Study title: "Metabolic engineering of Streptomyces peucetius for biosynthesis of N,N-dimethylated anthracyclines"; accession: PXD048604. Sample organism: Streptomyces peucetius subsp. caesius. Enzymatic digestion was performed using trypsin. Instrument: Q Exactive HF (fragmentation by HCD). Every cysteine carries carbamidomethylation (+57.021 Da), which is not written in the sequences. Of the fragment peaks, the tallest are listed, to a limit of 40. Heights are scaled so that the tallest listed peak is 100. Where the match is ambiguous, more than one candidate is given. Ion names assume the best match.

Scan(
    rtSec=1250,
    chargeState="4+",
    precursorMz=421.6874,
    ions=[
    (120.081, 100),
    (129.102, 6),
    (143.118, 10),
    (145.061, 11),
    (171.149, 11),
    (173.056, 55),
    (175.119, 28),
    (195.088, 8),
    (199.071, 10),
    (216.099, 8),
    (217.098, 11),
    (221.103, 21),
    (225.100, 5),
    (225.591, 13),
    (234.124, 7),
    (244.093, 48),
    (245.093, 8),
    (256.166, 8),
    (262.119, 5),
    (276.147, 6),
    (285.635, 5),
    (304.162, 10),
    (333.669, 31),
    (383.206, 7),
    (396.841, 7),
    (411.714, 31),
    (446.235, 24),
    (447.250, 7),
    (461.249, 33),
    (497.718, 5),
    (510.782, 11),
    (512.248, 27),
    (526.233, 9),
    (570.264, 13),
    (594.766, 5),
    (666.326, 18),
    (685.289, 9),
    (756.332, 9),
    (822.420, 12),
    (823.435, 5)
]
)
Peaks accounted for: 175.119 (y1 +R), 304.162 (y2 +E), 570.264 (y4 +HE), 285.635 (y4²⁺), 685.289 (y5 +D), 756.332 (y6 +A), 497.718 (y8²⁺ +TH), 526.233 (y9²⁺ +G), 594.766 (y10²⁺ +H), 396.841 (y10³⁺), 262.119 (b2 +FN), 245.093 (b2-NH3), 234.124 (a2), 120.081 (imm. F)
Top hit: FNFSHGTHADHEER (0.99)
PTMs: none
Error: +1.1 ppm
Matched intensity: 33%
Neutral mass: 1682.720 Da